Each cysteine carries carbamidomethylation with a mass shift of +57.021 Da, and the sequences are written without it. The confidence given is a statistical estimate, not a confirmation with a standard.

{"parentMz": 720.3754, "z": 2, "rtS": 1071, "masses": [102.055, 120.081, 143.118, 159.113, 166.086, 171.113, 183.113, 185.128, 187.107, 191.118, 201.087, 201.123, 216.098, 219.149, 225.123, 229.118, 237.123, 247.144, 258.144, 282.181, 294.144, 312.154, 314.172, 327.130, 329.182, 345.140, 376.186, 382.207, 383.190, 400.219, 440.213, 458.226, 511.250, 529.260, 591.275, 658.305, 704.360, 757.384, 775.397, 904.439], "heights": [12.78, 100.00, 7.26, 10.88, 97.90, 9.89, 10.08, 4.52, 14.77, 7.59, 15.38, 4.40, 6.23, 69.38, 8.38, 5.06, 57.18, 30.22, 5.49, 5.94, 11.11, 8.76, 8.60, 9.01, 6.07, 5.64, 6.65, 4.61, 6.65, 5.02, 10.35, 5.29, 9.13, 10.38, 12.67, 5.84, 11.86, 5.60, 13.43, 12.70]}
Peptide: FVESGALAELSVAF (99%)
Formula: C67H102N14O21; Share of listed intensity explained: 83%; Cleavages seen: 8 of 13; Peptide ends: one end was not made by the enzyme
Fragment ions: 102.055 [imm(E)]; 120.081 [imm(F)]; 143.118 [internal VA-CO]; 159.113 [internal SV-CO]; 166.086 [y1]; 171.113 [internal VA]; 183.113 [internal LS-H2O]; 185.128 [internal AL]; 187.107 [internal SV]; 201.087 [internal AE]; 201.123 [internal LS]; 216.098 [internal SGA]; 219.149 [a2]; 229.118 [internal VE]; 237.123 [y2]; 247.144 [b2]; 258.144 [internal SVA]; 314.172 [internal LAE]; 329.182 [internal SGAL]; 345.140 [internal ESGA]; 376.186 [b3]; 591.275 [b6]; 704.360 [b7]; 757.384 [b8-H2O]; 775.397 [b8]; 904.439 [b9]

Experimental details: Proteolytic enzyme: trypsin. The measurements were made on Q Exactive.